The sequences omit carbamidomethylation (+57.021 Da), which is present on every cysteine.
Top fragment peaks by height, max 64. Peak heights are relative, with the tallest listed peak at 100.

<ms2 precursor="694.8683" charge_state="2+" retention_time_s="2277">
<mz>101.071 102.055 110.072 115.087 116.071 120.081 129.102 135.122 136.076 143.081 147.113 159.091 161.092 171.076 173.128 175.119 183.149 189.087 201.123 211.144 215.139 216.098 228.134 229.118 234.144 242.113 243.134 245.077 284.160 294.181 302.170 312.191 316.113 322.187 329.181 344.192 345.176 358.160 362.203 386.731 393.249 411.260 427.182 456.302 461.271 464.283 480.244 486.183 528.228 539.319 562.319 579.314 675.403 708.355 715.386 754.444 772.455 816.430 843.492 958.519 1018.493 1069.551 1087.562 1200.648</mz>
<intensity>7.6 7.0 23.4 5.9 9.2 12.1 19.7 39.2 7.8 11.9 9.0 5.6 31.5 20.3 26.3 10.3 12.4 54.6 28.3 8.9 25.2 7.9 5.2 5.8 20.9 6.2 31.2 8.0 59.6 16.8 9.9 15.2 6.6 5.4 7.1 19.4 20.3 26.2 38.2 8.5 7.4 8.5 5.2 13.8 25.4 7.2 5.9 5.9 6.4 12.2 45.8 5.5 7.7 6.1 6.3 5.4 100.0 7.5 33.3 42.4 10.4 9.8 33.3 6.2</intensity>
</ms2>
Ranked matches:
* TSIEDAPITVQSK, probability 0.99
PTMs: none | Formula: C59H101N15O23 | Theoretical neutral mass: 1387.7195 Da | Intensity explained: 80% | Cleavage: one end was not made by the enzyme | Order not shown by the fragments: T1-S2
Interpreted peaks: Q immonium at 101.071, E immonium at 102.055, y(1)-18 at 129.102, y(1) at 147.113, a(2) at 161.092, b(2)-18 at 171.076, SI-28 internal at 173.128, PI-28 internal at 183.149, b(2) at 189.087, SI internal at 201.123, PI internal at 211.144, IT internal at 215.139, QS internal at 216.098, VQ internal at 228.134, y(2) at 234.144, IE internal at 243.134, ED internal at 245.077, b(3)-18 at 284.160, PIT-18 internal at 294.181, b(3) at 302.170, PIT internal at 312.191, EDA internal at 316.113, TVQ internal at 329.181, y(3)-18 at 344.192, y(3)-17 at 345.176, IED internal at 358.160, y(3) at 362.203, y(7)^2 at 386.731, PITV internal at 411.260, y(4) at 461.271, b(5)-18 at 528.228, PITVQ internal at 539.319, y(5) at 562.319, y(6) at 675.403, y(7)-18 at 754.444, y(7) at 772.455, y(8) at 843.492, y(9) at 958.519, y(10)-18 at 1069.551, y(10) at 1087.562, y(11) at 1200.648

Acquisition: Sample from Mus musculus. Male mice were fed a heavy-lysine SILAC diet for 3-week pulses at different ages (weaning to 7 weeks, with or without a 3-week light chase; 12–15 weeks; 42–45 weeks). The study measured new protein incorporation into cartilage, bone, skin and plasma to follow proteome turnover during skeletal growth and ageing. Recorded for this sample: treatment: pulsed SILAC heavy lysine diet. Enzyme used for proteolysis: trypsin. MS2 fragmentation method: HCD.